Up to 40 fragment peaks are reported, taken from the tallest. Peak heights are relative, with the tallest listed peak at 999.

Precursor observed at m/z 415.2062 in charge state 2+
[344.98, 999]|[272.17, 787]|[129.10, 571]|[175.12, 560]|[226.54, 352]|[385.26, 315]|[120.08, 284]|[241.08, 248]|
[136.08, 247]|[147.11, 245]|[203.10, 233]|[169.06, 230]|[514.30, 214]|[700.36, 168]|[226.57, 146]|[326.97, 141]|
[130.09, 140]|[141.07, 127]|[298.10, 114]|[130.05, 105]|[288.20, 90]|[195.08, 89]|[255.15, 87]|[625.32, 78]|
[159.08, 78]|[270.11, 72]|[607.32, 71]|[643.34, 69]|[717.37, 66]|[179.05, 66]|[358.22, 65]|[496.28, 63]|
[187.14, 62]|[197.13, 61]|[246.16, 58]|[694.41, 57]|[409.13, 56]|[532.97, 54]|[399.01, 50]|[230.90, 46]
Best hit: EGEELPR
Conf.: 0.99
Also possible: -
Formula: C34H56N10O14; Calculated mass: 828.3977 Da; Mass error: +0.1 ppm; Explained intensity: 37%; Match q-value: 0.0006
Fragment annotation: 175.12 [y(1)+], 272.17 [y(2)+], 385.26 [y(3)+], 514.30 [y(4)+], 643.34 [y(5)+], 700.36 [y(6)+], 255.15 [y(2)-NH3+], 496.28 [y(4)-H2O+], 625.32 [y(5)-H2O+], 169.06 [b(2)-H2O+], 298.10 [b(3)-H2O+], 159.08 [a(2)+]

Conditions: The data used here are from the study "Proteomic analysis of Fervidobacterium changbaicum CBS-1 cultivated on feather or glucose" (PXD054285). Organism(s): Fervidobacterium changbaicum. The digesting enzyme was trypsin. Analysis was carried out on Orbitrap Exploris 480.